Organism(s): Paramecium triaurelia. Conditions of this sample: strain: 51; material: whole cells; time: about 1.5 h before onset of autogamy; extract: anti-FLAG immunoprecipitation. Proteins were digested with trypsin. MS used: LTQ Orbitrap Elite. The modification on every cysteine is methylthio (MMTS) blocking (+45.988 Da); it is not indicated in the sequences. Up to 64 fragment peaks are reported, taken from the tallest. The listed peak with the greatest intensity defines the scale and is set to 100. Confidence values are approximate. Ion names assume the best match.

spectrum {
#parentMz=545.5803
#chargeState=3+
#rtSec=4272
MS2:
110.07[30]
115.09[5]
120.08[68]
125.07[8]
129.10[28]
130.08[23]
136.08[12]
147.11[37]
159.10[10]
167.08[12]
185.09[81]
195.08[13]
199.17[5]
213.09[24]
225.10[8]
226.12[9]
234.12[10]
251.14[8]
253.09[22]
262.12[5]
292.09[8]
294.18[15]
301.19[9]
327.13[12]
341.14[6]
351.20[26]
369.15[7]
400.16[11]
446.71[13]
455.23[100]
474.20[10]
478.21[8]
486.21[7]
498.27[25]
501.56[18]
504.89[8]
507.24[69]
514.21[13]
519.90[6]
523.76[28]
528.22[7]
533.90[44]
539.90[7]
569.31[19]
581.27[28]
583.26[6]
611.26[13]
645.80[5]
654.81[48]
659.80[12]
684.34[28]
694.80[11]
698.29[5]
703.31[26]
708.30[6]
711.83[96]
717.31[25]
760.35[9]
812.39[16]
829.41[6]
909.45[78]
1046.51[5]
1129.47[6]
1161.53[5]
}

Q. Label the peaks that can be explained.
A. 147.11 is y1+, 294.18 is y2+, 351.20 is y3+, 498.27 is y4+, 569.31 is y5+, 684.34 is y6+, 812.39 is y7+, 909.45 is y8+, 455.23 is y8++, 1046.51 is y9+, 523.76 is y9++, 1161.53 is y10+, 581.27 is y10++, 654.81 is y11++, 711.83 is y12++, 760.35 is y13++, 507.24 is y13+++, 213.09 is b2+, 327.13 is b3+, 474.20 is b4+, 129.10 is y1-H2O+, 130.08 is y1-NH3+, 446.71 is y8-NH3++, 645.80 is y11-H2O++, 703.31 is y12-NH3++, 195.08 is b2-H2O+, 185.09 is a2+, 539.90 is prec-NH3+++, 226.12 is internal PQ, 234.12 is internal NF-CO, 253.09 is internal DH, 262.12 is internal NF, 341.14 is internal PQD, 400.16 is internal FDH, 514.21 is internal NFDH, 611.26 is internal PNFDH, 110.07 is Imm-H, 120.08 is Imm-F

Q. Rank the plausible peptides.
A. DPNFDHPQDAFGFK 0.99